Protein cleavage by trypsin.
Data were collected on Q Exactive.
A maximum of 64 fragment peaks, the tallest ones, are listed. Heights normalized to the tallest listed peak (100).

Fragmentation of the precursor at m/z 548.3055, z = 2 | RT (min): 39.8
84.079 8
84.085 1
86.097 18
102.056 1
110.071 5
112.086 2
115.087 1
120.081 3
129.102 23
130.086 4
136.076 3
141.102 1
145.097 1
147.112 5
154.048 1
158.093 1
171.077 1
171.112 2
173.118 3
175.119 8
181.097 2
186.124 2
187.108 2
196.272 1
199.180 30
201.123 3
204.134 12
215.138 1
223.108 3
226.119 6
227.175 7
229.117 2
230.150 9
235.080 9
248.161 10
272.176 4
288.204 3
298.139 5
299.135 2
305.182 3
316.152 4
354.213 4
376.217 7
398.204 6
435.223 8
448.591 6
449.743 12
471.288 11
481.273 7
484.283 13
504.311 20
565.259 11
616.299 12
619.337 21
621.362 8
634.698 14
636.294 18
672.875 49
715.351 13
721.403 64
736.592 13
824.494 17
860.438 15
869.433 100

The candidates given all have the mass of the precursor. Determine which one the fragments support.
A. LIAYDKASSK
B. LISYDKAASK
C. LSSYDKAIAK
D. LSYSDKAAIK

B, namely LISYDKAASK.

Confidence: 99%
Ions assigned:
mz,ion
869.43,y8
199.18,a2
129.10,y1-H2O
619.34,y6
504.31,y5
86.10,imm(L/I)
435.22,y8++
227.18,b2
376.22,y4
147.11,y1
130.09,y1-NH3
305.18,y3
136.08,imm(Y)